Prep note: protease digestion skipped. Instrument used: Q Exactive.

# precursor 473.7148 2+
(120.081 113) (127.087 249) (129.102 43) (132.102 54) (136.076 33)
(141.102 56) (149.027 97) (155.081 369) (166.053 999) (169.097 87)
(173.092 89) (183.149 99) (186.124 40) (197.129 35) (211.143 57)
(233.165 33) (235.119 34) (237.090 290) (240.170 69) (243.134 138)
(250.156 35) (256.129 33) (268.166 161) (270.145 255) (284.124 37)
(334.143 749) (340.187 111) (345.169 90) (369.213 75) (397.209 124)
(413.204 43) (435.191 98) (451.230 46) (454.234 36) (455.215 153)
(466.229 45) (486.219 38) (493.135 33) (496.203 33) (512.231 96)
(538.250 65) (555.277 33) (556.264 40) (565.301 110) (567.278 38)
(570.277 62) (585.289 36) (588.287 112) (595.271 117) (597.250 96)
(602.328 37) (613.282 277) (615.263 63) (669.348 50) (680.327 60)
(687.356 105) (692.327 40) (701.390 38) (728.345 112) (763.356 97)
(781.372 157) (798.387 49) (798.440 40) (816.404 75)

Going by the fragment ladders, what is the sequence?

The precursor appears at m/z 473.7148 with charge 2+; its neutral mass is 945.415 Da.

Stepping through the y ions from the C-terminus, beginning from water plus a proton (19.018):
y1 166.053: +147.035 = M(+15.99)
y2 237.090: +71.037 = A
y3 334.143: +97.053 = P
y4 435.191: +101.048 = T
Delta (MH+ - last y): 511.23 = a gap that this step does not resolve

b ions: N-terminus first, starting mass one proton (1.007):
b2 155.081: +154.074 = possibly G + P (order not shown)
b3 268.166: +113.085 = L/I
b4 397.209: +129.043 = E
b5 512.231: +115.022 = D
b6 613.282: +101.051 = T
b8 781.372: +168.090 = possibly A + P (order not shown)
What remains between the final b ion and the whole peptide (MH+, less water)? 147.04 = M(+15.99)

Reading, N- to C-terminus: <gap 154.074>LEDTPAM[+15.9949] (unresolved stretches are given as masses). L is written for L/I.

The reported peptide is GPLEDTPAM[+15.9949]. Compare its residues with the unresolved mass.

154.074 Da is GP, whose residues add up to 154.074.
Its calculated mass is 945.411 Da, and the precursor gives 945.415.

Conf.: 0.99
Peak assignments: 166.05 y1, 237.09 y2, 334.14 y3, 435.19 y4, 155.08 b2, 268.17 b3, 397.21 b4, 512.23 b5, 613.28 b6, 781.37 b8, 173.09 y2-CH4SO, 270.15 y3-CH4SO, 486.22 y5-CH4SO, 615.26 y6-CH4SO, 728.35 y7-CH4SO, 250.16 b3-H2O, 595.27 b6-H2O, 692.33 b7-H2O, 763.36 b8-H2O, 127.09 a2, 240.17 a3, 369.21 a4, 585.29 a6, 141.10 internal PA-CO, 169.10 internal PA, 183.15 internal PL-CO, 211.14 internal PL, 243.13 internal LE, 340.19 internal PLE, 455.22 internal PLED, 556.26 internal PLEDT